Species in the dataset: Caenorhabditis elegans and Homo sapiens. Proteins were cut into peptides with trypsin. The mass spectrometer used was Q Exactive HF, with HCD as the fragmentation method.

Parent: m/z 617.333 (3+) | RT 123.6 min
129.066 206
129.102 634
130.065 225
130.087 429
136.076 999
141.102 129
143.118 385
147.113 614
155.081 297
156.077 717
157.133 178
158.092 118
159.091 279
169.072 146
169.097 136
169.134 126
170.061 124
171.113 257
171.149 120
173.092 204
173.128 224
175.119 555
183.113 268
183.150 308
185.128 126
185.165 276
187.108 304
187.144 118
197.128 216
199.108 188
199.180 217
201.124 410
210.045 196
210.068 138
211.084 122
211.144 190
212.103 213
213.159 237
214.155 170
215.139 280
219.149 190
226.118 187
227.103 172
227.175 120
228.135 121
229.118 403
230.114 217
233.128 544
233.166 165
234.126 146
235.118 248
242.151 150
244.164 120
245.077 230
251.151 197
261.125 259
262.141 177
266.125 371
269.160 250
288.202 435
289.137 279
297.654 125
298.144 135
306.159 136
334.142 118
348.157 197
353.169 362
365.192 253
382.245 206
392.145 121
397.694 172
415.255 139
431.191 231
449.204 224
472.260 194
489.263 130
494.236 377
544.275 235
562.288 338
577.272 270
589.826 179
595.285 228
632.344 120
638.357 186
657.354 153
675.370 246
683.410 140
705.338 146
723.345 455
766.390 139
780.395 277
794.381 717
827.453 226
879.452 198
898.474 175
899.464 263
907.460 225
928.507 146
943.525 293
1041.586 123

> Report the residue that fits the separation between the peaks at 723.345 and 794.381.
gap=71.036; residue=alanine (A); residue mass=71.037

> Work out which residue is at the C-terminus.
H, that is, histidine.

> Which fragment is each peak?
156.077,y1
269.160,y2
382.245,y3
683.410,y6
943.525,y8
472.260,y8^2
266.125,b2
365.192,b3
494.236,b4
595.285,b5
298.144,b5^2
723.345,b6
794.381,b7
397.694,b7^2
907.460,b8
251.151,y2-H2O
577.272,b5-H2O
289.137,b5-H2O^2
705.338,b6-H2O
353.169,b6-H2O^2
348.157,internal-PYS
415.255,internal-STII
449.204,internal-PYST
562.288,internal-PYSTI
675.370,internal-PYSTII
136.076,immonium Y

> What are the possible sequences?
- HQVETQALPYSTIILH, 0.99

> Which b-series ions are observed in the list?
b2, b3, b4, b5, b6, b7 and b8.

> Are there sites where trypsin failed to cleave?
Zero missed sites.

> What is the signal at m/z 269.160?
m/z 269.160 is labelled y2, which refers to the last 2 residues (LH), charge 1+.

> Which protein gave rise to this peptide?
MPN domain-containing protein (CELE_F25H2.4, Q93568, Caenorhabditis elegans), residues 3 to 18.